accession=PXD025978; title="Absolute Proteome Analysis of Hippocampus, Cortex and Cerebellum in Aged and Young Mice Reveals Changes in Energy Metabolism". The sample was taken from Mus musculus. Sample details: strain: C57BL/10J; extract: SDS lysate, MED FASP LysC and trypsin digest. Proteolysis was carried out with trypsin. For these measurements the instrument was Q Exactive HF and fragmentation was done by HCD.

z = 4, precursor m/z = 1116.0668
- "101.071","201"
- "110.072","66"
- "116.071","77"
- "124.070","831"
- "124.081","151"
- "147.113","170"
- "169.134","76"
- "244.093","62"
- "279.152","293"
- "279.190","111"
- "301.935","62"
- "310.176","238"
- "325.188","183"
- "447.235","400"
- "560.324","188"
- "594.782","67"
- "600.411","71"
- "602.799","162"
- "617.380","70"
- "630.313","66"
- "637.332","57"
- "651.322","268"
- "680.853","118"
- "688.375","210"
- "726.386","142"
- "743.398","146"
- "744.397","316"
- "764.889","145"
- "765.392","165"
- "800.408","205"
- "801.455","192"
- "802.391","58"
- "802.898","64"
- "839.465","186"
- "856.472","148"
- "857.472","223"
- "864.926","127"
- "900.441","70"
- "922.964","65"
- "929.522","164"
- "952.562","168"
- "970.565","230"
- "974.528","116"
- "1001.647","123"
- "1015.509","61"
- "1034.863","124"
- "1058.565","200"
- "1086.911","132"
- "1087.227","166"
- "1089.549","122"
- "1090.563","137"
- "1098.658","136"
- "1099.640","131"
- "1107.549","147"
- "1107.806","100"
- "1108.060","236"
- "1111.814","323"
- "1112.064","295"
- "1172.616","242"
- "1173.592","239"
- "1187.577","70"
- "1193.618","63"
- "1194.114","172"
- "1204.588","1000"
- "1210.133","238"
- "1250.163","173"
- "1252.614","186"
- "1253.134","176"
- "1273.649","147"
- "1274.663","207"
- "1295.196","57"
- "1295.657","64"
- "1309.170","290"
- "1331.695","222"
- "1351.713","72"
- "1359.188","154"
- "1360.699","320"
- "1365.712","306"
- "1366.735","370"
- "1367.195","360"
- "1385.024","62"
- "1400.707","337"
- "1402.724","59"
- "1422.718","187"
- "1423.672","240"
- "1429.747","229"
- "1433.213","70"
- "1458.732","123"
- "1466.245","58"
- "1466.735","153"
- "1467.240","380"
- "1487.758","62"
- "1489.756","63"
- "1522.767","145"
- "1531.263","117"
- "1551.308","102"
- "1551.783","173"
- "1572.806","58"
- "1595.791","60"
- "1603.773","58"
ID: IARLYLEDDDPVQAEAYINRASLLQNESTNEQLQIHYK
Estimated confidence: 0.99
Modifications: none
Calculated monoisotopic mass: 4460.2248 Da
Error: +3.0 ppm
Cleavages seen: 29 of 37
Protein match: COP9 signalosome complex subunit 4 (Cops4, O88544)
Residues: 151-188
Organism: Mus musculus
Annotation: imm. Q = 101.071, imm. H = 110.072, y1 = 147.113, internal NE = 244.093, y2 = 310.176, internal PVQ = 325.188, y3 = 447.235, y4 = 560.324, b10^2 = 602.799, b5 = 617.380, y10^2 = 637.332, b11^2 = 651.322, y11^2 = 680.853, y5 = 688.375, b13^2 = 764.889, b13^2 M+1 = 765.392, b14^2 = 800.408, y6 = 801.455, y13^2 = 802.391, y13^2 M+1 = 802.898, b15^2 = 864.926, b16^2 = 900.441, y15^2 = 922.964, y7 = 929.522, b8 = 974.528, y8 = 1058.565, b9 = 1089.549, p-NH3^4 = 1111.814, p-NH3^4 M+1 = 1112.064, y9 = 1172.616, b20^2 = 1173.592, b10-NH3 = 1187.577, y20^2 = 1193.618, y20^2 M+1 = 1194.114, b10 = 1204.588, y21^2 = 1250.163, b22^2 = 1252.614, y10 = 1273.649, y10 M+1 = 1274.663, b23^2 = 1309.170, y22^2 = 1331.695, y11 = 1360.699, b24^2 = 1365.712, y23^2 = 1367.195, b12 = 1400.707, y24-H2O^2 = 1422.718, b25^2 = 1429.747, y25-NH3^2 = 1458.732, y25^2 = 1467.240, p^3 = 1487.758, y12 = 1489.756, y26-NH3^2 = 1522.767, y26^2 = 1531.263, b27^2 = 1551.308, y13 = 1603.773